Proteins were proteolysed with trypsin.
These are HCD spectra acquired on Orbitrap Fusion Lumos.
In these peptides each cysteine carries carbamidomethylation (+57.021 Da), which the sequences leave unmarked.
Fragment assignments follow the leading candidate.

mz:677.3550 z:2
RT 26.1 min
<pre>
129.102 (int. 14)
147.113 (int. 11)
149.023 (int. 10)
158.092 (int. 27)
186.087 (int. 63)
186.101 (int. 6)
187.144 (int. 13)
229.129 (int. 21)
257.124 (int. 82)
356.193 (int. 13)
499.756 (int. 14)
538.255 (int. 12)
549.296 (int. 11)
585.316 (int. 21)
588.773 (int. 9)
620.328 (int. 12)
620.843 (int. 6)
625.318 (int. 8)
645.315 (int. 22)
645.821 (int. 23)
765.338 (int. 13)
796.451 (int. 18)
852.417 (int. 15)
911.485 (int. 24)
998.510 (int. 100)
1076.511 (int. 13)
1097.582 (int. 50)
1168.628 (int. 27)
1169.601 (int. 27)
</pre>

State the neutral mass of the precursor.
In daltons, 1352.695, from (m/z − 1.00728) × 2.

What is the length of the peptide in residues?
13 residues long.

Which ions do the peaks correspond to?
147.11 is y1 | 796.45 is y7 | 911.49 is y8 | 998.51 is y9 | 499.76 is y9++ | 1097.58 is y10 | 549.30 is y10++ | 1168.63 is y11 | 620.33 is y12++ | 186.09 is b2 | 257.12 is b3 | 356.19 is b4 | 129.10 is y1-H2O | 1076.51 is b11-H2O | 158.09 is a2 | 229.13 is a3

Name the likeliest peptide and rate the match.
NAAVSDSGKYTIK - 0.99

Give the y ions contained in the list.
y1, y7, y8, y9, y10, y11 and y12.